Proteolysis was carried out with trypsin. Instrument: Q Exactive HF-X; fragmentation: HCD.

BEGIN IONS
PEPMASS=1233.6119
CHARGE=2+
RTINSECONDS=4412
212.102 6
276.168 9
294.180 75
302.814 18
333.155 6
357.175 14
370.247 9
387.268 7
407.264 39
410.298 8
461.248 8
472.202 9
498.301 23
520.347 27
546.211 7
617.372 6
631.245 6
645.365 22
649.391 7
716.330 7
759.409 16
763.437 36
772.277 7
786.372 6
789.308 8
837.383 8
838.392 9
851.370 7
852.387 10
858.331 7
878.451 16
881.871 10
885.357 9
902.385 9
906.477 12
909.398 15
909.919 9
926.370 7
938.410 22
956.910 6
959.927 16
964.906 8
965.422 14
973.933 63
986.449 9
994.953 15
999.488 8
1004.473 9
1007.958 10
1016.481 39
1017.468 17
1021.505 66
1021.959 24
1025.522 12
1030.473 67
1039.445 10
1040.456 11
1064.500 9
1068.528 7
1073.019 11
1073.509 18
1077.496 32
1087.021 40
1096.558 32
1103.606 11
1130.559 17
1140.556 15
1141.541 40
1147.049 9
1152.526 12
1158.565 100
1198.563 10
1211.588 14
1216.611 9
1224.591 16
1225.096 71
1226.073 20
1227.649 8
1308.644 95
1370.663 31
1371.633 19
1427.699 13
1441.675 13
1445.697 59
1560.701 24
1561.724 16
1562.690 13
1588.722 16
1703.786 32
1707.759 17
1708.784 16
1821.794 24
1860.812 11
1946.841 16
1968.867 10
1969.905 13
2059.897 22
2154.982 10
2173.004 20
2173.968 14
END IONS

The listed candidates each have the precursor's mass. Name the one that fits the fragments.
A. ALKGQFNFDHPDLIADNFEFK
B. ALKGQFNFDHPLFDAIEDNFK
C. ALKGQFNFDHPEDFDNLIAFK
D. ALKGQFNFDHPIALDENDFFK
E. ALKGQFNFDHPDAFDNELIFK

E.

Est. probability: 0.99
Peak assignments:
276.17 → y2-H2O
294.18 → y2
333.16 → internal-GQF
357.18 → internal-NEL
370.25 → b4
407.26 → y3
461.25 → internal-KGQF
472.20 → internal-DNEL
498.30 → b5
520.35 → y4
617.37 → a6
645.37 → b6
649.39 → y5
759.41 → b7
763.44 → y6
786.37 → b14-NH3(2+)
852.39 → b15(2+)
878.45 → y7
906.48 → b8
909.40 → b16(2+)
965.42 → b17-NH3(2+)
973.93 → b17(2+)
1004.47 → b9-NH3
1021.51 → b9
1021.96 → b18-NH3(2+)
1025.52 → y8
1030.47 → b18(2+)
1040.46 → y17-NH3(2+)
1077.50 → y18(2+)
1087.02 → b19(2+)
1096.56 → y9
1140.56 → b10-H2O
1141.54 → y19(2+)
1158.57 → b10
1211.59 → y10
1224.59 → precursor-H2O(2+)
1225.10 → precursor-NH3(2+)
1308.64 → y11
1370.66 → b12
1427.70 → y12-H2O
1441.68 → b13
1445.70 → y12
1560.70 → y13
1588.72 → b14
1703.79 → b15
1946.84 → b17
2154.98 → b19-H2O
2173.00 → b19